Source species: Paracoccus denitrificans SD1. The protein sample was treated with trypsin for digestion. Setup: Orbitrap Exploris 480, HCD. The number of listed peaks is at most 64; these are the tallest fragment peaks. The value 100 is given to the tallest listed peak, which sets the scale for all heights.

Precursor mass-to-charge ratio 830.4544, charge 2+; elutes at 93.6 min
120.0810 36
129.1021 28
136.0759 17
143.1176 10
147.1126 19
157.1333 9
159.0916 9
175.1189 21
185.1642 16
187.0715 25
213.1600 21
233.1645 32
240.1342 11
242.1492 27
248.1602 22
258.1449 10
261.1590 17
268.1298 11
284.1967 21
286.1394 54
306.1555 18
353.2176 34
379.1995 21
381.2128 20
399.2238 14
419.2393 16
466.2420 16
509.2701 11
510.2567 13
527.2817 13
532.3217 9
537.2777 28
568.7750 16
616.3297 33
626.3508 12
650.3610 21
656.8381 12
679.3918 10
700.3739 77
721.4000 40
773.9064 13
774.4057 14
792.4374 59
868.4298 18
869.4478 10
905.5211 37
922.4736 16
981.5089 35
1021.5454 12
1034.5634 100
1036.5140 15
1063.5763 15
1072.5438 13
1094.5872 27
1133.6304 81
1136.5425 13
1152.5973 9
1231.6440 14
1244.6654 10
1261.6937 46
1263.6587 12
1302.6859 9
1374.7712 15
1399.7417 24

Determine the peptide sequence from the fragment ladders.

The 2+ precursor at m/z 830.4544 corresponds to a neutral mass of 1658.894 Da.

The y ions, taken from the C-terminus, build up from water plus a proton (19.018):
y1 175.1189: +156.1011 = R
y3 466.2420: +291.1231 = a gap that fits Q + Y (order open)
y4 537.2777: +71.0357 = A
y5 650.3610: +113.0833 = L/I
y6 721.4000: +71.0390 = A
y7 792.4374: +71.0374 = A
y8 905.5211: +113.0837 = L/I
y9 1034.5634: +129.0423 = E
y10 1133.6304: +99.0670 = V
y11 1261.6937: +128.0633 = Q
y12 1374.7712: +113.0775 = L/I
From: last y ion; to: whole peptide (MH+); difference: 285.13 = a gap that fits E + R, or V + W (order open)

Starting from a proton (1.007), the b series reads from the N-terminus:
b ion 187.0715: +186.0642 = a gap that fits W, or A + D, or E + G (order open)
b ion 286.1394: +99.0679 = V
b ion 399.2238: +113.0844 = L/I
b ion 527.2817: +128.0579 = Q
b ion 626.3508: +99.0691 = V

From these steps alone: {186.0642}VLQVELAALA{291.1231}R. Any L could be I.

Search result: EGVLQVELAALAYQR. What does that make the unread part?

EG accounts for the 186.0642 gap (calc. 186.064).
YQ accounts for the 291.1231 gap (calc. 291.122).
Whole peptide: calculated 1658.899 Da, measured 1658.894.

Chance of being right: 99%
Annotation:
imm Y	136.0759
y1	175.1189
int. VL-28	185.1642
b2	187.0715
int. VL	213.1600
int. LQ	242.1492
a3	258.1449
b3-18	268.1298
b3	286.1394
b4-18	381.2128
b4	399.2238
y3	466.2420
b5-18	509.2701
b5-17	510.2567
b5	527.2817
y4	537.2777
b6	626.3508
y5	650.3610
y6	721.4000
y7	792.4374
y8	905.5211
y9	1034.5634
y10	1133.6304
y11-17	1244.6654
y11	1261.6937
y12	1374.7712
Probable co-eluting peptide: IFPAHLIENFVMTK [z=2] - y1 147.1126, y2 248.1602, b2 261.1590, y3 379.1995, b6 679.3918, y8 981.5089, y9 1094.5872, y10 1231.6440, y11 1302.6859, y12 1399.7417